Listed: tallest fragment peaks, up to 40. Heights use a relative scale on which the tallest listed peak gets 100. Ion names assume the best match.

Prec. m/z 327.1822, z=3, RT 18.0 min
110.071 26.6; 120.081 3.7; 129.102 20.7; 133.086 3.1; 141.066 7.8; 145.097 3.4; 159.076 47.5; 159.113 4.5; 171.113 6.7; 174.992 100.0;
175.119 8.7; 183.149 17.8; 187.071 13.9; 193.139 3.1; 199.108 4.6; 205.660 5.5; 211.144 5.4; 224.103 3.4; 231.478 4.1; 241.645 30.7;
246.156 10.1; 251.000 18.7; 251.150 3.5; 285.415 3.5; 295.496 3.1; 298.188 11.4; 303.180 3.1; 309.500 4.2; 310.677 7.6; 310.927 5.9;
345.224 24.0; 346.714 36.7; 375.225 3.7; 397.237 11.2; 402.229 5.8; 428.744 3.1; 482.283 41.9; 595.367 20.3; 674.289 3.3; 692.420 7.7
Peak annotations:
mz,ion
110.071,immonium H
159.076,a2
171.113,int(VA)
175.119,y1
183.149,int(PL-CO)
187.071,b2
199.108,int(TP)
211.144,int(PL)
231.478,y6+++
241.645,y4++
246.156,y2
251.150,int(LH)
298.188,y5++
345.224,y3
346.714,y6++
397.237,y7++
482.283,y4
595.367,y5
692.420,y6
First choice: DATPLHVAR (near certain)
PTMs: none; Chemical formula: C42H70N14O13; Bond coverage: 7 of 8; Neutral mass: 978.525 Da

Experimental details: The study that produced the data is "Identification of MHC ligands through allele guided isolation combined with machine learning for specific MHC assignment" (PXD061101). Sample origin: Homo sapiens. Experimental condition: strain: LP-1; material: cell line MHC class I immunopeptides; extract: 35% acetonitrile C18 elution. Undigested sample; no protease applied. For these measurements the instrument was Q Exactive and fragmentation was done by HCD.